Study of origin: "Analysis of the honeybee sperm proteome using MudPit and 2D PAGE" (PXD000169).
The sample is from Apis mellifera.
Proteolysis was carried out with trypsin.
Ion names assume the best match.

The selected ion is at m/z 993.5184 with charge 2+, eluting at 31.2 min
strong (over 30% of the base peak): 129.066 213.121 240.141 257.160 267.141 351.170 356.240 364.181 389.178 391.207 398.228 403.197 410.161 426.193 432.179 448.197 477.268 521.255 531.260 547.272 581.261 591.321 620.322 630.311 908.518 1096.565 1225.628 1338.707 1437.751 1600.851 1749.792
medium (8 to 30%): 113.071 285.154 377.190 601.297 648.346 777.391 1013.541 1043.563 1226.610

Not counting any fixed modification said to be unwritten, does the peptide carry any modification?
Nope.

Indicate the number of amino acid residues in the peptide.
The peptide is 19 residues long.

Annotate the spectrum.
- 591.321: y5
- 908.518: y8
- 1096.565: y10
- 1225.628: y11
- 1338.707: y12
- 1437.751: y13
- 1600.851: y14
- 129.066: b2
- 285.154: b4
- 648.346: b7
- 267.141: b4-H2O
- 531.260: b6-H2O
- 630.311: b7-H2O
- 257.160: a4
- 364.181: VTY internal
- 477.268: TYVI internal

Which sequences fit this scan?
GAGVTYVIESTGLFTTLEK
Match probability: 0.99